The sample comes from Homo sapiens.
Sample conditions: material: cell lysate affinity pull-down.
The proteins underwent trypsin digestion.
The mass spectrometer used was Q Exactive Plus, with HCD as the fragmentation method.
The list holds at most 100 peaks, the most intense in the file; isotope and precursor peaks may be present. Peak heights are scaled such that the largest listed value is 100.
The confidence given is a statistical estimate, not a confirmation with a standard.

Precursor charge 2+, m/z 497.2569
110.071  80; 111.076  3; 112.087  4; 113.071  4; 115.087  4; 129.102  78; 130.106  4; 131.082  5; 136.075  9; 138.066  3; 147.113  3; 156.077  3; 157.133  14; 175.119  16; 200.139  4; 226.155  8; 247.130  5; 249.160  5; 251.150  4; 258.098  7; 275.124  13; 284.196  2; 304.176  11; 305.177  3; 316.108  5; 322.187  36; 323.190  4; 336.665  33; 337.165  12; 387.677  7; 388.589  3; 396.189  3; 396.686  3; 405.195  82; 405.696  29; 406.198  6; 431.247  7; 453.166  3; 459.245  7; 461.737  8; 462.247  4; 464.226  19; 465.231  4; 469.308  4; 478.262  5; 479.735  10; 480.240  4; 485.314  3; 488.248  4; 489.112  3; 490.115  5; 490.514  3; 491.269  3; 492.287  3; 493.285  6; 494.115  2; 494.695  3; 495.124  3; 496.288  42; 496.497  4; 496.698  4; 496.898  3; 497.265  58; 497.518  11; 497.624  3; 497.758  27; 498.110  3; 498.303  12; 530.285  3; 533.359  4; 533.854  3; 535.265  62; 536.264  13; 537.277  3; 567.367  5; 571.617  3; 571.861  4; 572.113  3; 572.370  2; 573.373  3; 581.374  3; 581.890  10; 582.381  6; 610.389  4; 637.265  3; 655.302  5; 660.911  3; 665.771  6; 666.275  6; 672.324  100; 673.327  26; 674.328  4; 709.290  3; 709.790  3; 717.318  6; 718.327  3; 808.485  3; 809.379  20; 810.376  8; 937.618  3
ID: AIHHAGMTR
Match confidence: very high, 99%
Also possible: none
Modified residues: none
Chemical formula: C41H68N16O11S
Matched intensity: 57%
Bonds covered: 6 of 8
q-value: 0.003
Protein match: U5 small nuclear ribonucleoprotein 200 kDa helicase (SNRNP200, O75643)
Position in protein: 783-791
Taxon: Homo sapiens
Observed mass: 992.499 Da
Peak labels: y6 at 672.32 | y7^2+ at 405.20 | immonium H at 110.07 | y5 at 535.27 | b3 at 322.19 | y6^2+ at 336.67 | y7^2+ 13C at 405.70 | y6 13C at 673.33 | y7 at 809.38 | y4 at 464.23 | y1 at 175.12 | a2 at 157.13 | internal HH at 275.12 | y5 13C at 536.26 | y6^2+ 13C at 337.17 | b3-H2O at 304.18 | y7 13C at 810.38 | y8^2+ at 461.74 | b4 at 459.25 | y7^2+ 13C2 at 406.20 | internal HH-CO at 247.13 | y6-NH3 at 655.30 | b3 13C at 323.19 | y4 13C at 465.23 | immonium R-NH3 at 112.09 | y6 13C2 at 674.33 | p-H2O^2+ at 488.25 | internal IH at 251.15 | y7-NH3^2+ at 396.69 | b3-H2O 13C at 305.18 | immonium H 13C at 111.08 | b5 at 530.29 | y7-H2O^2+ at 396.19